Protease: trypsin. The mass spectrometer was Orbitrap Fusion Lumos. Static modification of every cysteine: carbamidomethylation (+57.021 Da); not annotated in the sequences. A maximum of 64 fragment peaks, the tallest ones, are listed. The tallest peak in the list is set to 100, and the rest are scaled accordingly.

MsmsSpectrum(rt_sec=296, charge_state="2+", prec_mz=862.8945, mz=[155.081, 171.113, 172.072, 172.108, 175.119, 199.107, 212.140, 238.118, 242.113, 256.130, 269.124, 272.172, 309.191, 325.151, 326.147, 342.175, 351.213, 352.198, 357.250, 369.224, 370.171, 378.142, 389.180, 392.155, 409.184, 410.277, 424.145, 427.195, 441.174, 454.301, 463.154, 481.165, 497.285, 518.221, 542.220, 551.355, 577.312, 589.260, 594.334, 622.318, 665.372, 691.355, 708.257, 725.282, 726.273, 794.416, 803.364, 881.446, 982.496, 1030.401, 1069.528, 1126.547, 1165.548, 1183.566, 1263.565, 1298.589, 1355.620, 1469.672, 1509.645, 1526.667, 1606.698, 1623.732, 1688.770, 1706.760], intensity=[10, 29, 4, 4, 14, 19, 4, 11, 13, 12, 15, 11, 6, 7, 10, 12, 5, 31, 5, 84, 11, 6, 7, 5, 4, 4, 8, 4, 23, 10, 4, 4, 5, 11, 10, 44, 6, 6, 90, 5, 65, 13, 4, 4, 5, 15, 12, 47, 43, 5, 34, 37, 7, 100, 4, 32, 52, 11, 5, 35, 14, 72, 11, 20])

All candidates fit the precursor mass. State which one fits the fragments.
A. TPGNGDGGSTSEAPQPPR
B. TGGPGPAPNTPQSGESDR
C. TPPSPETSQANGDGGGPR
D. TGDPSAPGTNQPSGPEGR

A, which is TPGNGDGGSTSEAPQPPR. For the b and y ions, the match counts are 22 for A, 4 for B, 5 for C and 2 for D.

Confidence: confident, 99%
Matched peaks: 155.081: internal PG, 171.113: a2, 172.072: internal GN, 175.119: y1, 199.107: b2, 238.118: b3-H2O, 256.130: b3, 269.124: internal PGN, 272.172: y2, 326.147: internal PGNG, 342.175: a4, 351.213: y3-H2O, 352.198: y3-NH3, 369.224: y3, 370.171: b4, 409.184: b5-H2O, 427.195: b5, 441.174: internal PGNGD, 497.285: y4, 542.220: b6, 577.312: y5-NH3, 594.334: y5, 665.372: y6, 725.282: b9-H2O, 726.273: b9-NH3, 794.416: y7, 803.364: y17-H2O^2, 881.446: y8, 982.496: y9, 1069.528: y10, 1126.547: y11, 1165.548: y12-H2O, 1183.566: y12, 1298.589: y13, 1355.620: y14, 1469.672: y15, 1509.645: y16-NH3, 1526.667: y16, 1606.698: y17-NH3, 1623.732: y17